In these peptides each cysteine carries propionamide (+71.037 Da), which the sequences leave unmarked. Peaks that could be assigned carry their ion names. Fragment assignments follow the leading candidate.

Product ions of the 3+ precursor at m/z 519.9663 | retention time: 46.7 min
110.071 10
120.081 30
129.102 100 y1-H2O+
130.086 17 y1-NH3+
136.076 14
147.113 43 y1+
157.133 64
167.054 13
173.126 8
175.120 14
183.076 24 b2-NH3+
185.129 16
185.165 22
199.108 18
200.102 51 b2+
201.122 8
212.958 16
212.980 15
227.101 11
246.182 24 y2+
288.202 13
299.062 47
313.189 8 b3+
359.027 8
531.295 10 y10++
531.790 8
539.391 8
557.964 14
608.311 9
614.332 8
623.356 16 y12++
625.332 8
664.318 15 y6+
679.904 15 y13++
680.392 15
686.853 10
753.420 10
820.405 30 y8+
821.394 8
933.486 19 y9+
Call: AQIALKLGVTSDDVK (high)
Elemental formula: C68H120N18O23
Calculated mass: 1556.8774 Da
Matched intensity: 47%
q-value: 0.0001
Protein match: Malate dehydrogenase, cytoplasmic (MDH1, Q3T145)
Species: Bos taurus
Precursor neutral mass: 1556.877 Da
Residues the ladder does not order: A1-Q2, A4-L5, G8-V9, T10-D13

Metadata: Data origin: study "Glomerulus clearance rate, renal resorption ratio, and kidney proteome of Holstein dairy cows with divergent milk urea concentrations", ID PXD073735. Derived from Bos taurus. Experimental condition: strain: German Holstein; material: kidney cortex and medulla; medium: total mixed ration, 15% crude protein. The proteins had been digested by trypsin. Run on Q Exactive HF.